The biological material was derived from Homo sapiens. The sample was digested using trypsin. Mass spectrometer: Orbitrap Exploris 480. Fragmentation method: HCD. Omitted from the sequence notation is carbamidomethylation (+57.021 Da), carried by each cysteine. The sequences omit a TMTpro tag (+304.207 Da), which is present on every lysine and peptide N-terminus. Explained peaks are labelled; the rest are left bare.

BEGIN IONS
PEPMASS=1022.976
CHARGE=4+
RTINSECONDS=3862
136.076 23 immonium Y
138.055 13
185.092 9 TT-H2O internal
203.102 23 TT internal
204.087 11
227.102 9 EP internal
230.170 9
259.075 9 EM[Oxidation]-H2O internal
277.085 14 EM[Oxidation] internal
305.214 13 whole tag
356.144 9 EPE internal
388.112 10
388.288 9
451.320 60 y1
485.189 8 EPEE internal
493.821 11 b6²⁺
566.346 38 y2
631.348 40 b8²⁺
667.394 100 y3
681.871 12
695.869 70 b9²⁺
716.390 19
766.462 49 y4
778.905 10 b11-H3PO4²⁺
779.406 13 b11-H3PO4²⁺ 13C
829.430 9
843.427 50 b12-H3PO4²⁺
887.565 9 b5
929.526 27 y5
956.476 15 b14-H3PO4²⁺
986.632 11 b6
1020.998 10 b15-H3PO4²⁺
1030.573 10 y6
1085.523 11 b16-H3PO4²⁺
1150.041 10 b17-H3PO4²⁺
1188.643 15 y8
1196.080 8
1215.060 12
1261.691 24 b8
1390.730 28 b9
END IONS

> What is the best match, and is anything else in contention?
RLELAVCDEPS[Phospho]EPEEEEEM[Oxidation]EVGTTYVTDK
P(correct): 0.99
Lower-ranked matches: none

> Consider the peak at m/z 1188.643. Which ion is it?
The peak at m/z 1188.643 comes from y8, that is, the last 8 residues (GTTYVTDK), charge 1+.

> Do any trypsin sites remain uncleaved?
The enzyme failed to cut after R1, giving a count of 1.

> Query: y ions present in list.
y1, y2, y3, y4, y5, y6 and y8.

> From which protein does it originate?
DNA mismatch repair protein Msh6 (MSH6, P52701), residues 190 to 218.